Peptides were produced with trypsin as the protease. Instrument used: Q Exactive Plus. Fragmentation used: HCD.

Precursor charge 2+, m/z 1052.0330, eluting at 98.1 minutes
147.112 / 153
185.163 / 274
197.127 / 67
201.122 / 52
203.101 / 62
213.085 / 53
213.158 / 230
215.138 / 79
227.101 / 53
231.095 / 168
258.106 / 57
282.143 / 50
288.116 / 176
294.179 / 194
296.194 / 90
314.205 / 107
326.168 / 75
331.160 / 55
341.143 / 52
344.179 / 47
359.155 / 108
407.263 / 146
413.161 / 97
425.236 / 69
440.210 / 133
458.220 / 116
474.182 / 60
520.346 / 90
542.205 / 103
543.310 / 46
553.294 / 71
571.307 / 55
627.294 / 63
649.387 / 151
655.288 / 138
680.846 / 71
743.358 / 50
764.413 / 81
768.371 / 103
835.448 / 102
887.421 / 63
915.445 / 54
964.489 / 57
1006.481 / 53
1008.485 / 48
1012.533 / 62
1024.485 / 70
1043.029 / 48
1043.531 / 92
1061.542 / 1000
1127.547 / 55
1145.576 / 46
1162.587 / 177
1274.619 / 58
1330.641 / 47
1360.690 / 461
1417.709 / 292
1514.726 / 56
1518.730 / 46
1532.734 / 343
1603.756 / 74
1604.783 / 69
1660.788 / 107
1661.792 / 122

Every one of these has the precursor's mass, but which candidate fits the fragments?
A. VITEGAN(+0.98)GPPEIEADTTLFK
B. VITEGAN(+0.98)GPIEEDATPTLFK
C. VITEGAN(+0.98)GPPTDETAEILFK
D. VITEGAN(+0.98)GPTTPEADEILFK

VITEGAN(+0.98)GPTTPEADEILFK, choice D. Per candidate, the matched b and y ions number 13 for A, 13 for B, 15 for C and 20 for D.

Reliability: almost certain
What each peak is: 147.11 y1+ | 185.16 a2+ | 197.13 internal IT-H2O | 203.10 internal TT | 213.09 internal TE-H2O | 213.16 b2+ | 215.14 internal IT | 227.10 internal PE | 231.10 internal TE | 258.11 internal EGA | 288.12 internal TEG | 294.18 y2+ | 296.19 b3-H2O+ | 314.21 b3+ | 326.17 internal ITE-H2O | 341.14 internal AN(+0.98)GP | 344.18 internal ITE | 359.16 internal TEGA | 407.26 y3+ | 413.16 internal PEAD | 425.24 b4-H2O+ | 520.35 y4+ | 542.21 internal PEADE | 543.31 a6+ | 553.29 b6-H2O+ | 571.31 b6+ | 649.39 y5+ | 655.29 internal PEADEI | 680.85 y12++ | 743.36 b8+ | 764.41 y6+ | 835.45 y7+ | 964.49 y8+ | 1024.49 b11-H2O+ | 1043.53 y9-H2O+ | 1061.54 y9+ | 1162.59 y10+ | 1360.69 y12+ | 1417.71 y13+ | 1514.73 y14-H2O+ | 1532.73 y14+ | 1603.76 y15+ | 1660.79 y16+ | 1661.79 y16+ isotope